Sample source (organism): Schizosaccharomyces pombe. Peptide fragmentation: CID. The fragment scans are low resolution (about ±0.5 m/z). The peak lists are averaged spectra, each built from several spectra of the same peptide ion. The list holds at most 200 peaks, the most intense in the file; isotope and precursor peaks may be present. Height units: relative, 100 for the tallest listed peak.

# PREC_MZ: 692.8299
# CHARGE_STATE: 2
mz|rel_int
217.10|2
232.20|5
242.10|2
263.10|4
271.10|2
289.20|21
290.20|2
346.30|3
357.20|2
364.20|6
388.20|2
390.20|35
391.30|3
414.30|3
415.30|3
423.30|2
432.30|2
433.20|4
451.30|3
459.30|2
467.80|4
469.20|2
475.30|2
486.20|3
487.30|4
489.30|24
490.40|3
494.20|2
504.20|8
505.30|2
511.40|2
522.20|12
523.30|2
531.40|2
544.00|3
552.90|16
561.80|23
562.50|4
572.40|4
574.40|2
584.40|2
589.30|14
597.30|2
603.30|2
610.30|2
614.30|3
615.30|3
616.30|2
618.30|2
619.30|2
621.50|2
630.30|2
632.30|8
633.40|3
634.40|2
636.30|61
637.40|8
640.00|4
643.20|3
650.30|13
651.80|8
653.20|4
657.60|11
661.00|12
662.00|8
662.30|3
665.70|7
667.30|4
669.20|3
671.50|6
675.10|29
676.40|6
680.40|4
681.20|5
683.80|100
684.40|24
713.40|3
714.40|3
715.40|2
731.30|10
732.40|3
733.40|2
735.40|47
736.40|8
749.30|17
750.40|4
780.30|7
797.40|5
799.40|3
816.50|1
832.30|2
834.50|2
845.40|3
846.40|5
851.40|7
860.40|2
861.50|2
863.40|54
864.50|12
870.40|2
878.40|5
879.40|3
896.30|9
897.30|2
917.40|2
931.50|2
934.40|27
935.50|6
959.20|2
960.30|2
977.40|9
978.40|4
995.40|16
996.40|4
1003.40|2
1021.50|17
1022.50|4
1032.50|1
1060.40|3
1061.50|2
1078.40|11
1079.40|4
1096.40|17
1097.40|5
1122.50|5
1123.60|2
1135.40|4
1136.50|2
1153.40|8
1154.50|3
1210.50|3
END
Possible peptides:
* FDTSAQVM(ox)VTGGR: 0.99
Chemical formula: C57H93N17O21S | Monoisotopic mass: 1383.6453 Da | Bond coverage: 11 of 12 | Order not shown by the fragments: F1-D2
Marked peaks: 232.20 [y2+], 263.10 [b2+], 289.20 [y3+], 364.20 [b3+], 390.20 [y4+], 391.30 [y4+ 13C], 433.20 [b4-H2O+], 451.30 [b4+], 489.30 [y5+], 490.40 [y5+ 13C], 504.20 [b5-H2O+], 505.30 [b5-H2O+ 13C], 522.20 [b5+], 523.30 [b5+ 13C], 552.90 [y11-H2O++], 561.80 [y11++], 632.30 [b6-H2O+], 633.40 [b6-H2O+ 13C], 636.30 [y6+], 637.40 [y6+ 13C], 650.30 [b6+], 683.80 [prec-H2O++], 731.30 [b7-H2O+], 735.40 [y7+], 736.40 [y7+ 13C], 749.30 [b7+], 750.40 [b7+ 13C], 845.40 [y8-H2O+], 846.40 [y8-NH3+], 863.40 [y8+], 864.50 [y8+ 13C], 878.40 [b8-H2O+], 896.30 [b8+], 897.30 [b8+ 13C], 934.40 [y9+], 935.50 [y9+ 13C], 977.40 [b9-H2O+], 995.40 [b9+], 996.40 [b9+ 13C], 1021.50 [y10+], 1022.50 [y10+ 13C], 1078.40 [b10-H2O+], 1096.40 [b10+], 1097.40 [b10+ 13C], 1122.50 [y11+], 1123.60 [y11+ 13C], 1135.40 [b11-H2O+], 1210.50 [b12+]